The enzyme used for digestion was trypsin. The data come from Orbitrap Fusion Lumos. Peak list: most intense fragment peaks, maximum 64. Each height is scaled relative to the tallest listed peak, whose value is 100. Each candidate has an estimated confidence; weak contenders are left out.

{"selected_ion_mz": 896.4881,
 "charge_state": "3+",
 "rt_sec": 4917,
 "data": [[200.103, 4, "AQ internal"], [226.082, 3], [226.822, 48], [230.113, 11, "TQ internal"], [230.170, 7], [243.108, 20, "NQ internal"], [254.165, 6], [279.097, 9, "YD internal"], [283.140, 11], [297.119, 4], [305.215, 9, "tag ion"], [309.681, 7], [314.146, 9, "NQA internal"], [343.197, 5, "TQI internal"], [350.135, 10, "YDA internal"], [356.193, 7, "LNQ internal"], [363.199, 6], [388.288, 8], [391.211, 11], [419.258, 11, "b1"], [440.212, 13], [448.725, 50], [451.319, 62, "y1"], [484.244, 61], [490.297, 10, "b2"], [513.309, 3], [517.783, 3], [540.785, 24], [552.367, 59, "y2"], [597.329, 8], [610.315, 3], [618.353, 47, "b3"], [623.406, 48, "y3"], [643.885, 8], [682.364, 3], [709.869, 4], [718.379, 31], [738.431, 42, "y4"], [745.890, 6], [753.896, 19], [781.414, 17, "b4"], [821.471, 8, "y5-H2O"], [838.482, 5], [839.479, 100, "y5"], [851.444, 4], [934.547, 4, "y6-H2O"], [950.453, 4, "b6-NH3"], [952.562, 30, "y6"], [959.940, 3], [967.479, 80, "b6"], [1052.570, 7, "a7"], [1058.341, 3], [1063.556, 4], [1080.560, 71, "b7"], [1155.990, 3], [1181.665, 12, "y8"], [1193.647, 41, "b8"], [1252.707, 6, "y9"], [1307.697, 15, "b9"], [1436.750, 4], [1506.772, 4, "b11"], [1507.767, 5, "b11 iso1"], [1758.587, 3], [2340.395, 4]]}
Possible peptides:
#1 [+304.2071]-NAQYDALLNQATQITDATK[+304.2071] (confidence 99%)
Modifications: a TMTpro tag on the N-terminus and a TMTpro tag on K19
Chemical formula: C104[13C]14H193N27[15N]4O39
Theoretical neutral mass: 2686.4423 Da
Precursor mass error: +0.1 ppm
Intensity explained: 67%
Backbone bonds with an ion: 16 of 18
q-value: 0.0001
Order not fixed by the main ion series: D5-A6, T12-Q13